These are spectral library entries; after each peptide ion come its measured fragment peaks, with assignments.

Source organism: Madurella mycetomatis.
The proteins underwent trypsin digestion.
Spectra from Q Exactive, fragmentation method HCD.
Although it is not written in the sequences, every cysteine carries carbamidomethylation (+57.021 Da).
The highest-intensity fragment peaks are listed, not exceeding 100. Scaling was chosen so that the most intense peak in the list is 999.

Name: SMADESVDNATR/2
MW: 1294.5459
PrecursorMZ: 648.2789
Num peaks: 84
141.066 76
143.082 999
147.113 92
155.081 26
157.134 26
158.092 39 y1-NH3
159.076 87 internal AD-CO
167.080 24
169.061 28
169.098 27
171.077 42
173.128 69
175.089 51 internal MA-CO
175.119 245 y1
183.112 26
185.093 49
187.058 29
187.071 181 internal AD
189.085 26 internal ES-CO
191.067 49
191.085 949 a2
192.086 28
197.131 31
199.072 36 internal ES-H2O
200.140 59
201.108 26
201.124 143
203.086 36 internal MA
207.113 27
212.103 44
217.082 65 internal ES
218.149 43
219.080 516 b2
229.118 31
230.077 41 internal DN
230.116 26
243.664 29
245.077 105 internal DE
246.156 30
259.141 107 y2-NH3
274.106 29
276.101 52
276.167 76 y2
284.162 31
285.127 32
285.405 32
286.143 39
290.117 63 b3
296.088 55
301.184 32
314.098 63 internal DES-H2O
332.110 49 internal DES
347.202 52 y3
355.162 39
355.206 32
357.138 35
367.125 55
385.137 50
389.182 37
414.161 39
434.245 63
435.243 36
444.221 60 y4-NH3
461.246 628 y4
477.231 40
559.249 50 y5-NH3
576.271 330 y5
584.375 59
662.397 40
675.346 291 y6
736.385 45
745.349 58 y7-NH3
751.412 57
762.373 692 y7
873.407 124 y8-H2O
891.416 433 y8
963.452 63
989.415 40 y9-NH3
994.488 40
1006.439 413 y9
1059.467 58 y10-H2O
1077.482 609 y10
1079.511 64
1094.526 79
Assignment confidence: 99%

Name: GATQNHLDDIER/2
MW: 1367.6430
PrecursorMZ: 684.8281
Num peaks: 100
147.113 54
158.092 137 y1-NH3
171.113 54
173.092 82 internal AT
175.119 788 y1
181.061 63
184.108 62
185.092 102
185.165 241
195.076 52
201.087 160
201.124 48
212.103 301 b3-H2O
213.159 70
218.056 63
223.154 76 internal HL-CO
224.113 66 internal NH-CO
225.099 59
226.081 58
226.117 59
229.130 213
230.113 399 b3
235.082 137
240.097 48
243.109 88 internal QN
244.165 121
247.139 48
251.150 124 internal HL
252.110 191 internal NH
269.125 98
287.135 135 y2-NH3
300.157 58
304.163 66 y2
318.121 49
340.161 59 b4-H2O
344.147 164 internal LDD
346.114 53
355.199 67
363.141 127
366.179 67 internal HLD
380.166 49 internal QNH
417.245 883 y3
418.196 47
449.224 167 y7++
454.210 69
480.217 118 internal NHLD
481.212 156 internal TQNH
489.221 63
497.731 69 y8-NH3++
506.245 65 y8++
515.249 60 y4-NH3
532.273 805 y4
544.244 73
545.259 100
552.763 61
553.250 110
561.278 123
561.763 112 y9-NH3++
564.250 79
565.282 67
581.279 122 a6
582.272 50
585.766 84
590.269 56
591.265 75 b6-H2O
592.244 116 b6-NH3
594.284 93
595.249 82
609.269 128 b6
615.270 56
620.798 105 y10++
630.275 109 y5-NH3
647.300 740 y5
673.349 50
676.315 67 p-NH3++
677.333 55
706.275 86
722.359 57 b7
723.337 48
729.362 59
743.362 56 y6-NH3
760.383 999 y6
770.368 122
771.318 48
787.396 81
826.430 91
837.389 61 b8
858.433 106
880.414 52 y7-NH3
897.443 770 y7
935.384 73 b9-NH3
941.415 86
952.408 118 b9
977.433 86
994.462 224 y8-NH3
1011.486 577 y8
1122.509 142 y9-NH3
1139.549 85 y9
1157.577 195
1240.580 50 y10
Assignment confidence: 99%